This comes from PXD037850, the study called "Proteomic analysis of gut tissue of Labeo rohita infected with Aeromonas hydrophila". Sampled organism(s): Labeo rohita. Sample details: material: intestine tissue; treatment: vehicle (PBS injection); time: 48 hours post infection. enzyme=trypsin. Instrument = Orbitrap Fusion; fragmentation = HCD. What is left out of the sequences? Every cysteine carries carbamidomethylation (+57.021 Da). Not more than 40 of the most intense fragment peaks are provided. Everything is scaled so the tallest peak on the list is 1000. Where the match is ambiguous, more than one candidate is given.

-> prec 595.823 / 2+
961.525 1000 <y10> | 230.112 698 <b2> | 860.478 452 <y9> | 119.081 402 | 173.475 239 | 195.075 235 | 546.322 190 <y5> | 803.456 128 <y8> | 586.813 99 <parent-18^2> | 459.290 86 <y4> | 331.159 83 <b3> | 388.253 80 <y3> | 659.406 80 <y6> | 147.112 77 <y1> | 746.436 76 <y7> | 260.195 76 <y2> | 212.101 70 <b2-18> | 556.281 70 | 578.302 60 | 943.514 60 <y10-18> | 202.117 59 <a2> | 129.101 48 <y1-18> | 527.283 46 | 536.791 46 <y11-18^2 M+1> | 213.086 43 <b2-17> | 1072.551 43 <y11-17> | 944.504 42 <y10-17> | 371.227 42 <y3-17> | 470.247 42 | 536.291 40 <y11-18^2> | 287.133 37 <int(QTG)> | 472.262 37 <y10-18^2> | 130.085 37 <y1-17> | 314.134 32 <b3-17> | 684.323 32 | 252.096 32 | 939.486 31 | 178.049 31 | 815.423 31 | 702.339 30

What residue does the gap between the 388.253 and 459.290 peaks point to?
Spacing 71.037 -> alanine (A), residue mass 71.037.

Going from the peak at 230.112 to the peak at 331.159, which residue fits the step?
Gap 101.047: threonine (T), residue mass 101.048.

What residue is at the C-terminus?
Lysine (K).

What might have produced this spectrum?
TQTGGSLSAQLK (confident)

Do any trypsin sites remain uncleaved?
Zero.

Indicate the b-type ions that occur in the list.
b2 and b3.